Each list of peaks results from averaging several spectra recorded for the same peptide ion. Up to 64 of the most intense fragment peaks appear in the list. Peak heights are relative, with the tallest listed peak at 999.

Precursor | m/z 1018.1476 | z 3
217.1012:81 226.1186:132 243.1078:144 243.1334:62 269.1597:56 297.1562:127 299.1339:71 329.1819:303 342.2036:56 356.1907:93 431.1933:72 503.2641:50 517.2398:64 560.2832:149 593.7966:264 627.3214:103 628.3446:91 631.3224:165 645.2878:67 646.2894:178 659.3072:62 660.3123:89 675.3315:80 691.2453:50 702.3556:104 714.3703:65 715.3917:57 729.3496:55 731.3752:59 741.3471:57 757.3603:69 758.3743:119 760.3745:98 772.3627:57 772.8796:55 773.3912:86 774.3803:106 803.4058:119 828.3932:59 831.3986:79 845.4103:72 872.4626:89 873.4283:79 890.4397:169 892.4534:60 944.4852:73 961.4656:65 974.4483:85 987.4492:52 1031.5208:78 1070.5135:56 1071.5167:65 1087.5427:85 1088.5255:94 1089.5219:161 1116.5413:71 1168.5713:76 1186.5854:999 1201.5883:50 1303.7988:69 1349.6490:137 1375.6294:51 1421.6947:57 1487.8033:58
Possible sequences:
- SQLPSNFAELNN(deam)TGSAAYPAGASTAAGFLSH 80%
- SQLPSNFAELN(deam)NTGSAAYPAGASTAAGFLSH 15%
Protein: Peptidase B (pepB, P37095)
Peak labels, taking the likeliest candidate:
| m/z | ion |
|---|---|
| 226.1186 | PAG internal |
| 243.1078 | y2 |
| 243.1334 | y4-H2O++ |
| 297.1562 | PAGA internal |
| 299.1339 | PSN internal |
| 329.1819 | b3 |
| 356.1907 | y3 |
| 503.2641 | y4 |
| 517.2398 | PSNFA internal |
| 560.2832 | y5 |
| 593.7966 | y13++ |
| 627.3214 | b6 |
| 631.3224 | y6 |
| 646.2894 | PSNFAE internal |
| 675.3315 | y14++ |
| 702.3556 | y7 |
| 757.3603 | b7-NH3 |
| 774.3803 | b7 |
| 803.4058 | y8 |
| 828.3932 | b8-NH3 |
| 845.4103 | b8 |
| 890.4397 | y9 |
| 961.4656 | y10 |
| 974.4483 | b9 |
| 1070.5135 | b10-NH3 |
| 1071.5167 | y12-H2O |
| 1087.5427 | b10 |
| 1089.5219 | y12 |
| 1168.5713 | y13-H2O |
| 1186.5854 | y13 |
| 1201.5883 | b11 |
| 1349.6490 | y14 |

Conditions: Material from Escherichia coli was analysed. Dissociation method: HCD.